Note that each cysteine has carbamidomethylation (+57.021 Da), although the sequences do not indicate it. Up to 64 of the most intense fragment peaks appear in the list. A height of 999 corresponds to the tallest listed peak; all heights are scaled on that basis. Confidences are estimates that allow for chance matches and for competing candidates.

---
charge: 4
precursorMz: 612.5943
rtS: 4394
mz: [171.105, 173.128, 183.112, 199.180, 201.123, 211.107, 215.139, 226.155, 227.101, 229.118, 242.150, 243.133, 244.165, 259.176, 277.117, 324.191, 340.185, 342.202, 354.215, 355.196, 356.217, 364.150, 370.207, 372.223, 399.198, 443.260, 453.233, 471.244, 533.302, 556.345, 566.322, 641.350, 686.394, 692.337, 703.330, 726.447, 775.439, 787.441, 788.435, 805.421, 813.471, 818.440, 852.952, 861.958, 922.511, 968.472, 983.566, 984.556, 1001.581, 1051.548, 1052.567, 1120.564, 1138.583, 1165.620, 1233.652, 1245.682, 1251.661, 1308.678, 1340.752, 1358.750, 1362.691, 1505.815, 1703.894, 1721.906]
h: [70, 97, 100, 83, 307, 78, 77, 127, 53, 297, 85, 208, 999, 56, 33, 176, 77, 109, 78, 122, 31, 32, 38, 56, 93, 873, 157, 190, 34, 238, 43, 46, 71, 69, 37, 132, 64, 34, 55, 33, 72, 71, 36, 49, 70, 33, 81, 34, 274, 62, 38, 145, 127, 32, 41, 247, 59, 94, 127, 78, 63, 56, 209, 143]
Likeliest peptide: EVIELGLKHPELFESLGIAQPK (prob. 99%)
Modifications: none
Precursor mass error: +0.4 ppm
Matched intensity: 74%
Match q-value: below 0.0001
Protein match: 26S proteasome regulatory subunit 8 homolog (SMACR_04125, A0A8S8ZHT0)
Position in protein: 146-167
Fragment matches: 201.123 = a2; 211.107 = b2-18; 215.139 = int(IE-28); 226.155 = y2-18; 227.101 = int(PE); 229.118 = b2; 242.150 = int(GIA); 243.133 = int(IE); 244.165 = y2; 277.117 = int(FE); 324.191 = b3-18; 340.185 = int(PEL); 342.202 = b3; 354.215 = y3-18; 355.196 = y3-17; 356.217 = int(IEL); 364.150 = int(FES); 370.207 = int(GIAQ); 372.223 = y3; 443.260 = y4; 453.233 = b4-18; 471.244 = b4; 556.345 = y5; 566.322 = b5-18; 641.350 = b6; 703.330 = int(PELFES); 726.447 = y7; 852.952 = b15-17^2+; 1001.581 = b9-18; 1245.682 = b11; 1340.752 = b12-18; 1703.894 = b15-18; 1721.906 = b15

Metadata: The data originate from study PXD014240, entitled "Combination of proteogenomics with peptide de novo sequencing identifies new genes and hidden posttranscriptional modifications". Sample species: Sordaria macrospora. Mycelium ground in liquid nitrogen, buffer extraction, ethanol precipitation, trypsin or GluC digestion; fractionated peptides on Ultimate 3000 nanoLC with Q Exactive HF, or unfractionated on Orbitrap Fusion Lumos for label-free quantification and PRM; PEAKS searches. Sample conditions: strain: R19027 (wild type); genotype: wild type; genome: PRJNA391581; material: mycelium; time: 7 days; medium: BMM liquid medium; method: trypsin digestion, pH 8. The protease used was trypsin.